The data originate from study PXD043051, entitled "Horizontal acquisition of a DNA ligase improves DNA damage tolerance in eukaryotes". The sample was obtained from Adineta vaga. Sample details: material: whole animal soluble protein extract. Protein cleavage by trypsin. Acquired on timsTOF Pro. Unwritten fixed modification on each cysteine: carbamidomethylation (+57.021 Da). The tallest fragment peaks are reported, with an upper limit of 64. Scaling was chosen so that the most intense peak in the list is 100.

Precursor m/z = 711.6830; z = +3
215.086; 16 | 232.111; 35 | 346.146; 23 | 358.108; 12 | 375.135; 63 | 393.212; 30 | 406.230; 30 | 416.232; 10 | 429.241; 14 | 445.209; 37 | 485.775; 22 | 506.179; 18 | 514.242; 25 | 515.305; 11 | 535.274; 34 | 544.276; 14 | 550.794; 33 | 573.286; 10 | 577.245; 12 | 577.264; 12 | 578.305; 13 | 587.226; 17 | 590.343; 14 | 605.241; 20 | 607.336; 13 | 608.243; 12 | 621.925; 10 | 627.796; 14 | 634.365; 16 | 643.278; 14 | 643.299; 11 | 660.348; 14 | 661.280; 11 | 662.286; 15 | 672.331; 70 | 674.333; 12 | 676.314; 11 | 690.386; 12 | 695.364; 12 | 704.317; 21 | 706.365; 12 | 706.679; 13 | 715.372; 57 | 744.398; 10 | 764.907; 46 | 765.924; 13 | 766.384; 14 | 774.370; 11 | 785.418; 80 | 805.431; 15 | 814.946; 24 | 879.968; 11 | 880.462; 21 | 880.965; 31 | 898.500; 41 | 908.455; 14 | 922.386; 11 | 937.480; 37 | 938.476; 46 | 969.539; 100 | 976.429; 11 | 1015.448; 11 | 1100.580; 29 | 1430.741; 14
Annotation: y(4) 406.230; y(5) +E 535.274; y(6) +H 672.331; y(7) +I 785.418; y(7)^2 393.212; y(8) +I 898.500; y(9) +A 969.539; y(10) +M 1100.580; y(10)^2 550.794; y(11)^2 +L 607.336; y(13)^2 +SE 715.372; y(14)^2 +V 764.907; y(16)^2 +MV 879.968; y(17)^2 +D 937.480; b(3) +CVD 375.135; b(4) +M 506.179; b(5) +V 605.241; b(6) +V 704.317; y(13)-H2O^2 706.365; y(15)-H2O^2 805.431; b(5)-H2O 587.226; a(2) 232.111; a(5) 577.245; a(6) 676.314; internal VDM 346.146; internal VDMV 445.209; y(16)^2 13C 880.462; y(16)^2 13C2 880.965
Ranking:
* CVDMVVSELMAIIHEATSK | firm, 99%
Formula: C90H153N23O30S3 | Monoisotopic mass: 2132.0316 Da | Error: -2.1 ppm | Share of listed intensity explained: 65% | Bonds covered: 13 of 18 | Precursor neutral mass: 2132.027 Da | Order taken from the database: C1-V2, S7-E8, A16-K19